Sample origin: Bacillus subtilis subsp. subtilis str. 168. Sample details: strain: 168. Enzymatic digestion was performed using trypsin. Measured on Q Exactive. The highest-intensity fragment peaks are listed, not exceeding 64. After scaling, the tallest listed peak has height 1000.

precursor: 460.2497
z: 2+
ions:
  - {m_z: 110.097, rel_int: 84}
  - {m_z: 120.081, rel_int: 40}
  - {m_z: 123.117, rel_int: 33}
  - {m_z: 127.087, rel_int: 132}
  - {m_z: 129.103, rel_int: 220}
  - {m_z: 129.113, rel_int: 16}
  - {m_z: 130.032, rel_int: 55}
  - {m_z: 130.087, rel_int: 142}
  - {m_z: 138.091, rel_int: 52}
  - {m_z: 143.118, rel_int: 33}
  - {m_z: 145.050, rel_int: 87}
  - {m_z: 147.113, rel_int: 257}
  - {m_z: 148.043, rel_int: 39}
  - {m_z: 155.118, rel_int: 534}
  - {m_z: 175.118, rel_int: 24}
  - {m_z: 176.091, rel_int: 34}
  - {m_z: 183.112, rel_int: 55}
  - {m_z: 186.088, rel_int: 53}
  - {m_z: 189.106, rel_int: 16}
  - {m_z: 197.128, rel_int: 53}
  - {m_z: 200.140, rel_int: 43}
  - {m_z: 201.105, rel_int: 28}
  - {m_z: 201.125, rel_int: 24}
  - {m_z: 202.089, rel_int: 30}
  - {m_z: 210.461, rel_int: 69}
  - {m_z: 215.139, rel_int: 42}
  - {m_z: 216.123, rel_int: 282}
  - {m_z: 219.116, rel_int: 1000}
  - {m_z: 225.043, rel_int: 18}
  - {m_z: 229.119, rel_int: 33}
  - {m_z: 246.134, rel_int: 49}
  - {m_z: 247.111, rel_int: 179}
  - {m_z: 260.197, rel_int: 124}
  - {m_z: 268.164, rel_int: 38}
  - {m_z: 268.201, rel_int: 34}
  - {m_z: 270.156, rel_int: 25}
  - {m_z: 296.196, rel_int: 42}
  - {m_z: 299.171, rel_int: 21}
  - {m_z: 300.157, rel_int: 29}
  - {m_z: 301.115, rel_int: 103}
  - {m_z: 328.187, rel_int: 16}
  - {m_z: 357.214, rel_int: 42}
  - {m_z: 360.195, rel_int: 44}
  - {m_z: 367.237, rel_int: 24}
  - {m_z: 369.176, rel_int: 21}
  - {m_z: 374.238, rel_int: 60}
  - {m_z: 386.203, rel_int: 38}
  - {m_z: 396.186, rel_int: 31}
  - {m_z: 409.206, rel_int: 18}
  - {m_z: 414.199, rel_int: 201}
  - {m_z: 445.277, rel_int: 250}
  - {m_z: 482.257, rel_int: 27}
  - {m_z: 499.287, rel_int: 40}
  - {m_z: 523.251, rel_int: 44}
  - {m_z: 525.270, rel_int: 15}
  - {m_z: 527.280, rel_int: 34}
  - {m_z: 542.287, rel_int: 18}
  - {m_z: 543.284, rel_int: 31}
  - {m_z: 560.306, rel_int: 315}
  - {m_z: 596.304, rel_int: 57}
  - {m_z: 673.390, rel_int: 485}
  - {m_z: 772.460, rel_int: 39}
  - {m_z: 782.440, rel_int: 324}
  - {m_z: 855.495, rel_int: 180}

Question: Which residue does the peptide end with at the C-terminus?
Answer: Lysine [K].

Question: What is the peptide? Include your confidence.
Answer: M(ox)VLDANIK (prob. 99%)

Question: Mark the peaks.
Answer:
a2: 219.12
y6: 673.39
y5: 560.31
y1: 147.11
y4: 445.28
y1-H2O: 129.10
internal LDAN: 414.20
b2: 247.11
y1-NH3: 130.09
y2: 260.20
internal DAN: 301.12
y3: 374.24
b6-CH4SO: 596.30
b2-CH4SO: 183.11
internal AN: 186.09
b3: 360.20
b3-CH4SO: 296.20
y3-NH3: 357.21
y7: 772.46
internal LD: 229.12
y5-NH3: 543.28
internal LDA: 300.16
internal LD-CO: 201.13
internal ANI: 299.17
internal VLD: 328.19

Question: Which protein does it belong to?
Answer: NADH dehydrogenase (ahpF, P42974), residues 1 to 8.

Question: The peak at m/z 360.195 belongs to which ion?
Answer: The peak at m/z 360.195 belongs to b3, i.e. the first 3 residues (MVL), charge 1+.